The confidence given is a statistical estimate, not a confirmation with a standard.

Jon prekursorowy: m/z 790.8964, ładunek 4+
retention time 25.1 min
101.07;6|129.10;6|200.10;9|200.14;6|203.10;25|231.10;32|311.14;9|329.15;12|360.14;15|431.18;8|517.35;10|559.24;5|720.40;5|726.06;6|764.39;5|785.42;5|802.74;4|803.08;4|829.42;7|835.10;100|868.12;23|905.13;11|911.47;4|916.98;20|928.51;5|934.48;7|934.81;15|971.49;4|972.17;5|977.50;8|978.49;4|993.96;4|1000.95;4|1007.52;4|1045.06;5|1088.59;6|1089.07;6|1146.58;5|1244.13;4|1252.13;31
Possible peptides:
#1 TEEAQVPDDSGAKPENLSLDREFDKLTR [90%]
Mass error: +7.7 ppm
Bond coverage: 11 of 27
Protein match: ATP-dependent zinc metalloprotease FtsH (ftsH, A0A8S0W6J9)
Taxon: Acididesulfobacillus acetoxydans
Neutral mass: 3159.556 Da
Fragment matches: 101.07 = imm Q, 200.10 = int AQ, 200.14 = int AK, 203.10 = a2, 231.10 = b2, 311.14 = int EAQ-H2O, 329.15 = int EAQ, 360.14 = b3, 431.18 = b4, 517.35 = y4, 559.24 = b5, 726.06 = y19+++, 764.39 = y20+++, 802.74 = y21+++, 835.10 = y22+++, 868.12 = y23+++, 916.98 = y15++, 934.48 = y25+++, 934.81 = y25+++ M+1, 977.50 = y26+++, 1045.06 = y18++, 1088.59 = y19++, 1252.13 = y22++

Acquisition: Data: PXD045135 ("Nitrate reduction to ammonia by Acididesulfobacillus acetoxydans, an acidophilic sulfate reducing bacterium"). Sample source (organism): Acididesulfobacillus acetoxydans. Conditions of this sample: strain: DSM 29876; material: cells; medium: anoxic basal medium with glycerol and yeast extract; time: mid-exponential phase; treatment: nitrate as electron acceptor (20 mM nitrate). Proteins were digested with trypsin. Instrument: Orbitrap Exploris 480, HCD.